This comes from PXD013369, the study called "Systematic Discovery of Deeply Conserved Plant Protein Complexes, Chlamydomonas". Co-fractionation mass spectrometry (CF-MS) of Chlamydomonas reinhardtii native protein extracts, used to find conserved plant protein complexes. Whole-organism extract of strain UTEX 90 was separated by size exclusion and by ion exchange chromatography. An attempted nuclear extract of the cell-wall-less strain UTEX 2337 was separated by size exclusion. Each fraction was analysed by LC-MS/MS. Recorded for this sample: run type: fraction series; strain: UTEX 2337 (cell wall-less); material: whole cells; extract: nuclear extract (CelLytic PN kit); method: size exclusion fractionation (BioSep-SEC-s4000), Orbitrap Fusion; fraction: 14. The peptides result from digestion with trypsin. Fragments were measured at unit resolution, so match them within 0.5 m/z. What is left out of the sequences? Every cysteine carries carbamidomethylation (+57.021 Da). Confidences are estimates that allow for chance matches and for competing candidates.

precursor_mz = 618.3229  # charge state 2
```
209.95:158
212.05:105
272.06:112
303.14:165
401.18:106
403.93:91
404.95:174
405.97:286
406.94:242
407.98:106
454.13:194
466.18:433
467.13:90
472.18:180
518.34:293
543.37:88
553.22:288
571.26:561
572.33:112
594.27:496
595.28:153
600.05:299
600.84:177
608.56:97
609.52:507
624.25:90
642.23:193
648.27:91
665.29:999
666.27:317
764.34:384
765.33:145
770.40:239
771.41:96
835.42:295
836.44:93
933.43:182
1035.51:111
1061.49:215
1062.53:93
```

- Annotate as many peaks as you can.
  272.06: b3 | 303.14: y2 | 401.18: b4 | 454.13: b5-H2O | 466.18: y3 | 467.13: y3 iso1 | 472.18: b5 | 518.34: y9++ | 553.22: b6-H2O | 571.26: b6 | 572.33: b6 iso1 | 594.27: y4 | 595.28: y4 iso1 | 609.52: precursor-H2O++ | 624.25: b7-H2O | 642.23: b7 | 648.27: y5-NH3 | 665.29: y5 | 666.27: y5 iso1 | 764.34: y6 | 765.33: y6 iso1 | 770.40: b8 | 771.41: b8 iso1 | 835.42: y7 | 836.44: y7 iso1 | 933.43: b9 | 1035.51: y9 | 1061.49: b10 | 1062.53: b10 iso1

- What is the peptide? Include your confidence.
  #1 SLAEAVAQYQR [99%]

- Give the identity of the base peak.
  It is y5 at m/z 665.29: the last 5 residues (AQYQR), charge 1+.